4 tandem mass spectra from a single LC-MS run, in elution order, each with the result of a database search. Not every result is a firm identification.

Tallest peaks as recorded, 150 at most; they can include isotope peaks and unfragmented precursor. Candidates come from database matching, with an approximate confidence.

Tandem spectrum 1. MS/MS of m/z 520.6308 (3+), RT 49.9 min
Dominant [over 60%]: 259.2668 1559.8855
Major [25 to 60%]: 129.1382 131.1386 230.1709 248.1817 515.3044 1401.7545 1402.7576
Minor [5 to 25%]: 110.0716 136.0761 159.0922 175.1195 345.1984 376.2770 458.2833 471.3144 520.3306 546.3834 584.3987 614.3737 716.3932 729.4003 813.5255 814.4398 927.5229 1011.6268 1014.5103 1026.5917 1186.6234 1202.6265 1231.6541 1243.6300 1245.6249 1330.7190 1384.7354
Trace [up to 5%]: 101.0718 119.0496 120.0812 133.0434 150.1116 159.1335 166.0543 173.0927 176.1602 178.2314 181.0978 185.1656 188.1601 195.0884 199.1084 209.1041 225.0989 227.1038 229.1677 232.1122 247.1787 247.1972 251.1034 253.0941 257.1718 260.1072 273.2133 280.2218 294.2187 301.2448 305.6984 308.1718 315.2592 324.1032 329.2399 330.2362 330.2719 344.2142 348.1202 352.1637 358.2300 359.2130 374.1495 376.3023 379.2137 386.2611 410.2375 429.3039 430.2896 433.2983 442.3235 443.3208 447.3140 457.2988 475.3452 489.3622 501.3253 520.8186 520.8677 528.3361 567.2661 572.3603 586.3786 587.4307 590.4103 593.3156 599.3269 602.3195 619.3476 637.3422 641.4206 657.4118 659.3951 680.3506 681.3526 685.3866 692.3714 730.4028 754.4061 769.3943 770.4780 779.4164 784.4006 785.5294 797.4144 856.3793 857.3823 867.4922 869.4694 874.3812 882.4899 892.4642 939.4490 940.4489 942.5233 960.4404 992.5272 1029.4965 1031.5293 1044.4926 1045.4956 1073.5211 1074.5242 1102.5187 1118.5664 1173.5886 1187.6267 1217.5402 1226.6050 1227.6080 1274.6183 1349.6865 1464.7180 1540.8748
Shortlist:
1. [TMT6plex]-VISYNADVAK[TMT6plex], carrying a sodium ion in place of a proton (+21.982 Da) at an undetermined site (tentative, 40%)
Interpreted peaks: 376.2770 -> y1; 447.3140 -> y2; 546.3834 -> y3; 1031.5293 -> y7; 1118.5664 -> y8; 1231.6541 -> y9; 329.2399 -> b1; 442.3235 -> b2; 1014.5103 -> b7; 429.3039 -> y2-H2O; 430.2896 -> y2-NH3; 301.2448 -> a1; 1559.8855 -> parent; 136.0761 -> immonium Y; 230.1709 -> intact tag; 129.1382 -> reporter ion; 131.1386 -> reporter ion

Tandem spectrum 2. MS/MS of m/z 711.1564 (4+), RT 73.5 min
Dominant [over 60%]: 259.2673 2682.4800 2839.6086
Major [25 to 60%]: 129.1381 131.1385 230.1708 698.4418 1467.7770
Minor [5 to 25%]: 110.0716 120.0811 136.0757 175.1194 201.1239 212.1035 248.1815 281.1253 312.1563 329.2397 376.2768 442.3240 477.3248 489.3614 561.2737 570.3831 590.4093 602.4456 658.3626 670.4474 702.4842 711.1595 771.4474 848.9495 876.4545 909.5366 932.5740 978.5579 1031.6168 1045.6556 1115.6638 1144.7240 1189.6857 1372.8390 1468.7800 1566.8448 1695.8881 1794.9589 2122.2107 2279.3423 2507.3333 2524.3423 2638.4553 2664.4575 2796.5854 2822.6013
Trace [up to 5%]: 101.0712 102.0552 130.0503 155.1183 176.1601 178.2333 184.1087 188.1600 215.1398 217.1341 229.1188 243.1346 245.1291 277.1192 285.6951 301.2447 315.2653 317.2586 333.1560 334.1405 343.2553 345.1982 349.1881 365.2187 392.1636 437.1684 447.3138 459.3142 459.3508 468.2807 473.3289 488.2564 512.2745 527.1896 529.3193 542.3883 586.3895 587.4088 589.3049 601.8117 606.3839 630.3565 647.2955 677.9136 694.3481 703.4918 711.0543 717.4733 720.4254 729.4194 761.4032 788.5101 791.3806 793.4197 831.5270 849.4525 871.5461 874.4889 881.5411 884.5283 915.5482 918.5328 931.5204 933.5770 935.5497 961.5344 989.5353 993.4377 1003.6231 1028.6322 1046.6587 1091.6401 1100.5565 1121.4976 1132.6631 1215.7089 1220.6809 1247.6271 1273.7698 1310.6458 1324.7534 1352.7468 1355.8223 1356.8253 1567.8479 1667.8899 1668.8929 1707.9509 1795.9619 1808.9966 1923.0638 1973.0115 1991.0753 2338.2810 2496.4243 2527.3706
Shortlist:
1. [TMT6plex]-DTDK[TMT6plex]LTGYDVEVITEVAK[TMT6plex]R selected as M+2 (firm, 99%)
Interpreted peaks: 175.1194 -> y1; 702.4842 -> y4; 831.5270 -> y5; 932.5740 -> y6; 1045.6556 -> y7; 1144.7240 -> y8; 1273.7698 -> y9; 1372.8390 -> y10; 1707.9509 -> y13; 1808.9966 -> y14; 2279.3423 -> y16; 345.1982 -> b1; 561.2737 -> b3; 918.5328 -> b4; 1031.6168 -> b5; 1132.6631 -> b6; 1189.6857 -> b7; 1352.7468 -> b8; 1467.7770 -> b9; 1566.8448 -> b10; 1695.8881 -> b11; 1794.9589 -> b12; 586.3895 -> y3-NH3; 915.5482 -> y6-NH3; 1028.6322 -> y7-NH3; 1355.8223 -> y10-NH3; 677.9136 -> y10-H2O²⁺; 1991.0753 -> b14-H2O; 1003.6231 -> a5; 1324.7534 -> a8; 1667.8899 -> a11; 2839.6086 -> parent; 102.0552 -> immonium E; 136.0757 -> immonium Y; 230.1708 -> intact tag; 129.1381 -> reporter ion; 131.1385 -> reporter ion; 703.4918 -> y4 M+1; 933.5770 -> y6 M+1; 1046.6587 -> y7 M+1; 1356.8253 -> y10-NH3 M+1; 1468.7800 -> b9 M+1; 1567.8479 -> b10 M+1; 1668.8929 -> a11 M+1; 1795.9619 -> b12 M+1

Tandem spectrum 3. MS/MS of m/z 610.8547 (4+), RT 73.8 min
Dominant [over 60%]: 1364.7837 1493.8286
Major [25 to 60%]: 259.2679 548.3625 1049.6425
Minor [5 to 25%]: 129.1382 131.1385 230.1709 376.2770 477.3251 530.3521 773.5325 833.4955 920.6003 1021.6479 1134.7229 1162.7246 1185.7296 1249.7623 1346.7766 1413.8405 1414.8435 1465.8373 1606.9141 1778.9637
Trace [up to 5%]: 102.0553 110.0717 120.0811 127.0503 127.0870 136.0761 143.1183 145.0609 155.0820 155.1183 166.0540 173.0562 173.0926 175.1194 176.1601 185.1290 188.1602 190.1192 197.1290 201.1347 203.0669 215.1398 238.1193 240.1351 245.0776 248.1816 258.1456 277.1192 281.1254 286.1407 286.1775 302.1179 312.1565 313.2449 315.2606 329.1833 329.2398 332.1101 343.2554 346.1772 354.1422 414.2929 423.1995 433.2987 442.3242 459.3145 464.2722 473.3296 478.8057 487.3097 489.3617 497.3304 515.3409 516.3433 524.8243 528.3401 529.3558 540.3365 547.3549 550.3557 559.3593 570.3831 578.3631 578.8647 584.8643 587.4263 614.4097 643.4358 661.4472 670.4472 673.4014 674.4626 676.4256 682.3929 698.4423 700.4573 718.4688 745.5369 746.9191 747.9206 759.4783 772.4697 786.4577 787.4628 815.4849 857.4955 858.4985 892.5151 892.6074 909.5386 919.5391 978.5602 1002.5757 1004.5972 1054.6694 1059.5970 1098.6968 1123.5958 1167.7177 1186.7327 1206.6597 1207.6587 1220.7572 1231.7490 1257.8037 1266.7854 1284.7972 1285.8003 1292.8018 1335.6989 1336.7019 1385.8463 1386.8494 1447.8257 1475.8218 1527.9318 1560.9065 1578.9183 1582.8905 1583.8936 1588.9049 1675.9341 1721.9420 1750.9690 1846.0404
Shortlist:
1. [TMT6plex]-K[TMT6plex]SVFEISDEIN[Deamidated]GLATK[TMT6plex] selected as M+1 (good, 90%)
Interpreted peaks: 376.2770 -> y1; 477.3251 -> y2; 548.3625 -> y3; 661.4472 -> y4; 718.4688 -> y5; 833.4955 -> y6; 587.4263 -> b1; 674.4626 -> b2; 773.5325 -> b3; 920.6003 -> b4; 1049.6425 -> b5; 1162.7246 -> b6; 1249.7623 -> b7; 1364.7837 -> b8; 1493.8286 -> b9; 1606.9141 -> b10; 1721.9420 -> b11; 1778.9637 -> b12; 459.3145 -> y2-H2O; 530.3521 -> y3-H2O; 643.4358 -> y4-H2O; 700.4573 -> y5-H2O; 815.4849 -> y6-H2O; 1231.7490 -> b7-H2O; 1346.7766 -> b8-H2O; 1475.8218 -> b9-H2O; 1588.9049 -> b10-H2O; 745.5369 -> a3; 892.6074 -> a4; 1021.6479 -> a5; 1465.8373 -> a9; 1578.9183 -> a10; 1750.9690 -> a12; 145.0609 -> internal N[Deamidated]G-CO; 155.0820 -> internal AT-H2O; 173.0562 -> internal N[Deamidated]G; 173.0926 -> internal AT; 185.1290 -> internal LA; 203.0669 -> internal SD; 245.0776 -> internal DE; 277.1192 -> internal FE; 286.1407 -> internal IN[Deamidated]G; 286.1775 -> internal LAT; 332.1101 -> internal SDE; 102.0553 -> immonium E; 120.0811 -> immonium F; 230.1709 -> intact tag; 129.1382 -> reporter ion; 131.1385 -> reporter ion

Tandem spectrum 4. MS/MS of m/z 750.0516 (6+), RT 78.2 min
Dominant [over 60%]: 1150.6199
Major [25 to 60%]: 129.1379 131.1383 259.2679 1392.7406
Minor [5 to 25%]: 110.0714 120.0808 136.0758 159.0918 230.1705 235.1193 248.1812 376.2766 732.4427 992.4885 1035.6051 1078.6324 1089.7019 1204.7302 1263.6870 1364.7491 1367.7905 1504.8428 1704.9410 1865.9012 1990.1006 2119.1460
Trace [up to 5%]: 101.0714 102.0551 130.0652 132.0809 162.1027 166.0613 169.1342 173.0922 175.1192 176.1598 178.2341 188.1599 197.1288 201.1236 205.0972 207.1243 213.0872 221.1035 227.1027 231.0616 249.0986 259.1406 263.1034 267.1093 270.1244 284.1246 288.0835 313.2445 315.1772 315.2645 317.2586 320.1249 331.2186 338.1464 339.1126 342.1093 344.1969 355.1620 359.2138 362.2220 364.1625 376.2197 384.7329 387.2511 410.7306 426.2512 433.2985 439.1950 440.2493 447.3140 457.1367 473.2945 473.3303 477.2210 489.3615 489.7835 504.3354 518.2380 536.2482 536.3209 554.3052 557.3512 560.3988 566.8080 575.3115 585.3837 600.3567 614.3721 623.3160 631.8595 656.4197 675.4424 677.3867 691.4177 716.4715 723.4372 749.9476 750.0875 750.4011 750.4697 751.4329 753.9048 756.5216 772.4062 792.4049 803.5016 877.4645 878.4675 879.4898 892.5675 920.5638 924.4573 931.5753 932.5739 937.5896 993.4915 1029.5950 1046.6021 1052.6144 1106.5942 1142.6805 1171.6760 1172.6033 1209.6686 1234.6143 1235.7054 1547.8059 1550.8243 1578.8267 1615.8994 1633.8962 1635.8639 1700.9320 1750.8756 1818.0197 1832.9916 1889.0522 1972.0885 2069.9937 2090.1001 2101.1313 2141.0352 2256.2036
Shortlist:
1. [TMT6plex]-EK[TMT6plex]GFDDIEWGDDFGAPHETAIAEHYDK[TMT6plex]PVFITR selected as M+2 (firm, 99%)
Interpreted peaks: 175.1192 -> y1; 536.3209 -> y4; 732.4427 -> y6; 1089.7019 -> y7; 1204.7302 -> y8; 1367.7905 -> y9; 1504.8428 -> y10; 1633.8962 -> y11; 1704.9410 -> y12; 1818.0197 -> y13; 1889.0522 -> y14; 1990.1006 -> y15; 2119.1460 -> y16; 2256.2036 -> y17; 359.2138 -> b1; 716.4715 -> b2; 387.2511 -> b3²⁺; 920.5638 -> b4; 1150.6199 -> b6; 1392.7406 -> b8; 1578.8267 -> b9; 1750.8756 -> b11; 1865.9012 -> b12; 2069.9937 -> b14; 2141.0352 -> b15; 259.1406 -> y2-NH3; 1615.8994 -> y11-H2O; 1972.0885 -> y15-H2O; 2101.1313 -> y16-H2O; 566.8080 -> b6-H2O²⁺; 924.4573 -> b12-H2O²⁺; 331.2186 -> a1; 892.5675 -> a4; 1364.7491 -> a8; 1550.8243 -> a9; 169.1342 -> internal PV-CO; 173.0922 -> internal TA; 197.1288 -> internal PV; 205.0972 -> internal GF; 207.1243 -> internal PH-CO; 231.0616 -> internal DD; 235.1193 -> internal PH; 249.0986 -> internal HE-H2O; 263.1034 -> internal FD; 267.1093 -> internal HE; 288.0835 -> internal GDD; 320.1249 -> internal GFD; 338.1464 -> internal AEH; 344.1969 -> internal PVF; 364.1625 -> internal PHE; 439.1950 -> internal HETA; 473.2945 -> internal DK[TMT6plex]; 536.2482 -> internal PHETA; 677.3867 -> internal K[TMT6plex]GFD; 102.0551 -> immonium E; 110.0714 -> immonium H; 120.0808 -> immonium F; 136.0758 -> immonium Y; 159.0918 -> immonium W; 230.1705 -> intact tag; 129.1379 -> reporter ion; 131.1383 -> reporter ion

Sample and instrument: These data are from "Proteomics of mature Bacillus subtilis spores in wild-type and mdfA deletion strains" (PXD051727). The sample was taken from Bacillus subtilis PY79. The sample: strain: PY79; material: mature spores; extract: high pH reversed-phase peptide fraction; fraction: 4. Enzymatic digestion was performed using trypsin. Acquisition was done on Orbitrap Fusion.